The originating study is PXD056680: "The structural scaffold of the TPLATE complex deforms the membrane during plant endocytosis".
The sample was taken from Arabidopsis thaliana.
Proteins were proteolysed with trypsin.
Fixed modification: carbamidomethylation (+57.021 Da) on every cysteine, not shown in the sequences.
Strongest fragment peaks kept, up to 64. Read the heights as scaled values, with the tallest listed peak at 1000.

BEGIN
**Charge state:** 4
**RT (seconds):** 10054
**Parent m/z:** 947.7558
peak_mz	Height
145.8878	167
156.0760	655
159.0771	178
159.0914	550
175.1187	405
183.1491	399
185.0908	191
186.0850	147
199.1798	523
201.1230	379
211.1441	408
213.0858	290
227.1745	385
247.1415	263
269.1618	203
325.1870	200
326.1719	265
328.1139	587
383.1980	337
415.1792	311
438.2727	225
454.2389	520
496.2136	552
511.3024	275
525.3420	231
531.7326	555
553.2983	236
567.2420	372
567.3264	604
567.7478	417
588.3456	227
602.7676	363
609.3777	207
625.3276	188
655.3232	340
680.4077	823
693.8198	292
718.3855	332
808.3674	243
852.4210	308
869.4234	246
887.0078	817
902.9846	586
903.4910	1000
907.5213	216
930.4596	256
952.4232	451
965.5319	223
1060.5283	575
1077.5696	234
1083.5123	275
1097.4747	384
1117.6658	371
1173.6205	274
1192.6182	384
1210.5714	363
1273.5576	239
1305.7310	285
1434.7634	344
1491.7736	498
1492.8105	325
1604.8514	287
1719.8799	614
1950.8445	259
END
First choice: LIWTIAEHIDLEGLDPLLADDPDDPLNIIIANIH - 0.90
Mods: none; Formula: C173H271N41O54; Calculated mass: 3786.9720 Da; Intensity explained: 40%; Bonds covered: 16 of 33; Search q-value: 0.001; Precursor neutral mass: 3786.994 Da; Cleavage: one end was not made by the enzyme; Order not fixed by the main ion series: W3-D10, P16-L17, L18-D24, P25-L26, N27-I28
Identified fragments: 156.0760 (y_1), 269.1618 (y_2), 383.1980 (y_3), 454.2389 (y_4), 567.3264 (y_5), 680.4077 (y_6), 907.5213 (y_8), 1117.6658 (y_10), 227.1745 (b_2), 1192.6182 (b_10), 1305.7310 (b_11), 1434.7634 (b_12), 1491.7736 (b_13), 1604.8514 (b_14), 1719.8799 (b_15), 965.5319 (b_17^2+), 609.3777 (b_5-H2O), 199.1798 (a_2), 325.1870 (internal PLN), 326.1719 (internal LDP), 328.1139 (internal DDP), 415.1792 (internal DLEG), 159.0914 (imm. W)